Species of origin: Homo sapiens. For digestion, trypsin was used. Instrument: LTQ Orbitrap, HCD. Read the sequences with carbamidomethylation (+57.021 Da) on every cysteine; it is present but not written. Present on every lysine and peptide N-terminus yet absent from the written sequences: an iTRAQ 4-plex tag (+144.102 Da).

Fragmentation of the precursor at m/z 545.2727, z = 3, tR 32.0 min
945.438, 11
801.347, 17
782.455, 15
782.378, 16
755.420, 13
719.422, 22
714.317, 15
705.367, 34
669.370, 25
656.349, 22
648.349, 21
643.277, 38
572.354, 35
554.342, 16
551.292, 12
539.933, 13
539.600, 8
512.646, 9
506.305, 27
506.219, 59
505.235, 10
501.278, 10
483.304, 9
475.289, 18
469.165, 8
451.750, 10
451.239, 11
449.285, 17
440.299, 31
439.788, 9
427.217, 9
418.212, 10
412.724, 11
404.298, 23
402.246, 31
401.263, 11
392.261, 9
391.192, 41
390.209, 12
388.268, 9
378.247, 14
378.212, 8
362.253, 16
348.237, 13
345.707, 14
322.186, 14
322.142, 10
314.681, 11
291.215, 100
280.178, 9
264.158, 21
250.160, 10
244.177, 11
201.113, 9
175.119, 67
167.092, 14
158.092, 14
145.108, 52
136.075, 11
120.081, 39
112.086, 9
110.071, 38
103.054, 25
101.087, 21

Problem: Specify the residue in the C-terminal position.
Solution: R (arginine).

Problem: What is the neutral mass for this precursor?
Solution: From (m/z − 1.00728) × 3 we get 1632.796 Da.

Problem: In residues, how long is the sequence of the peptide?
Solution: Peptide length = 13 residues.

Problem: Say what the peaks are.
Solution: 110.071 [H immonium], 112.086 [R-NH3 immonium], 120.081 [F immonium], 145.108 [intact tag], 158.092 [y1-NH3], 175.119 [y1], 244.177 [b1], 322.142 [y5^2+], 391.192 [y3], 440.299 [b3-H2O], 469.165 [internal-HDTD], 506.219 [y4], 539.600 [parent-NH3^3+], 539.933 [parent-NH3^3+ 13C], 554.342 [b4-H2O], 572.354 [b4], 643.277 [y5], 714.317 [y6], 719.422 [b5], 801.347 [y7]

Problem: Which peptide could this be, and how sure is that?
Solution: VITNFNSAHDTDR, 99%

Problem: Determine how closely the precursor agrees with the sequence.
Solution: The calculated m/z is 545.2732, so the error is -0.9 ppm.

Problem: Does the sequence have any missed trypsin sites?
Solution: Count: 0.

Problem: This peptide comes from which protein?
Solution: Protein-glutamine gamma-glutamyltransferase E (TGM3, Q08188), residues 293 to 305.

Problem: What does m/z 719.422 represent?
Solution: The m/z 719.422 peak is b5, meaning the first 5 residues (VITNF), charge 1+.